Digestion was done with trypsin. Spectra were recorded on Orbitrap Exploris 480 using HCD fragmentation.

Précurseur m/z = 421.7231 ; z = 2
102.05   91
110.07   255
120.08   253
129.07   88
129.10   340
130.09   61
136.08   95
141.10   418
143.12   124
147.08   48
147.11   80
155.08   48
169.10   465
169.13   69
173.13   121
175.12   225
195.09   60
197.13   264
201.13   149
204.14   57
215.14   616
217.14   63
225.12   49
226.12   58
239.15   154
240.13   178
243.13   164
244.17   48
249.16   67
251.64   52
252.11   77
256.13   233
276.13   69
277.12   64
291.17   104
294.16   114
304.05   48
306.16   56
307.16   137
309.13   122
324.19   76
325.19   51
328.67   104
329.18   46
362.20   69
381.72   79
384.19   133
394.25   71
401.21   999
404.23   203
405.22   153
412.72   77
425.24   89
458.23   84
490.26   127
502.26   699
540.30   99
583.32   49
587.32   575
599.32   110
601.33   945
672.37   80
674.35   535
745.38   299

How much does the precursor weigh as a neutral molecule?
Mass (neutral) 841.432 Da, computed as (m/z − 1.00728) × 2.

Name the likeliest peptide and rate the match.
  PASPGAASGK [very high, 99%]

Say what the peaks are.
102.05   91 n/a
110.07   255 n/a
120.08   253 n/a
129.07   88 n/a
129.10   340 y(1)-H2O
130.09   61 y(1)-NH3
136.08   95 n/a
141.10   418 a(2)
143.12   124 n/a
147.08   48 n/a
147.11   80 y(1)
155.08   48 n/a
169.10   465 b(2)
169.13   69 n/a
173.13   121 n/a
175.12   225 n/a
195.09   60 n/a
197.13   264 n/a
201.13   149 n/a
204.14   57 y(2)
215.14   616 n/a
217.14   63 n/a
225.12   49 n/a
226.12   58 int(PGA)
239.15   154 n/a
240.13   178 n/a
243.13   164 n/a
244.17   48 n/a
249.16   67 n/a
251.64   52 n/a
252.11   77 n/a
256.13   233 b(3)
276.13   69 n/a
277.12   64 n/a
291.17   104 y(3)
294.16   114 y(7)²⁺
304.05   48 n/a
306.16   56 n/a
307.16   137 n/a
309.13   122 n/a
324.19   76 n/a
325.19   51 n/a
328.67   104 y(8)-H2O²⁺
329.18   46 n/a
362.20   69 y(4)
381.72   79 n/a
384.19   133 int(PGAAS)
394.25   71 n/a
401.21   999 n/a
404.23   203 n/a
405.22   153 n/a
412.72   77 precursor-H2O²⁺
425.24   89 n/a
458.23   84 n/a
490.26   127 y(6)
502.26   699 n/a
540.30   99 n/a
583.32   49 n/a
587.32   575 y(7)
599.32   110 n/a
601.33   945 n/a
672.37   80 n/a
674.35   535 y(8)
745.38   299 y(9)

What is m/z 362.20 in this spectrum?
The peak at m/z 362.20 is assigned to y(4), which represents the last 4 residues (ASGK), charge 1+.